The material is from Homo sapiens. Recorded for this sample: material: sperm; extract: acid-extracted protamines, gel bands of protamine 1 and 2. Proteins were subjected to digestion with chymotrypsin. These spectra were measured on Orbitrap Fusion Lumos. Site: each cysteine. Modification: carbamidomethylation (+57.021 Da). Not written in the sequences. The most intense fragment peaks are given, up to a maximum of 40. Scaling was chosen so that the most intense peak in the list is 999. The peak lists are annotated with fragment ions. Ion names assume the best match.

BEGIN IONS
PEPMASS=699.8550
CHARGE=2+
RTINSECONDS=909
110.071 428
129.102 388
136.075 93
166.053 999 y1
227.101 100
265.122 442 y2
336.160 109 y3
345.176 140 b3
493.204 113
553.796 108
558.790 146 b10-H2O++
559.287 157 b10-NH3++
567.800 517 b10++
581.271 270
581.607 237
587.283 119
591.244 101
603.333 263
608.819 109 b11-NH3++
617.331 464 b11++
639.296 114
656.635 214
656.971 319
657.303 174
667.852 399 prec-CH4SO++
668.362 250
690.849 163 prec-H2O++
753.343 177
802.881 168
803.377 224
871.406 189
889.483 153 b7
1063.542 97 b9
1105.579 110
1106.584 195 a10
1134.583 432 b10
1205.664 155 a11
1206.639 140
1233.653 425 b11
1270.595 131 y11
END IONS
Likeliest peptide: KTDLRFQSSAVM(+15.99) - 99%
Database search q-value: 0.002; Residues whose order the peaks leave open: T2-D3, L4-Q7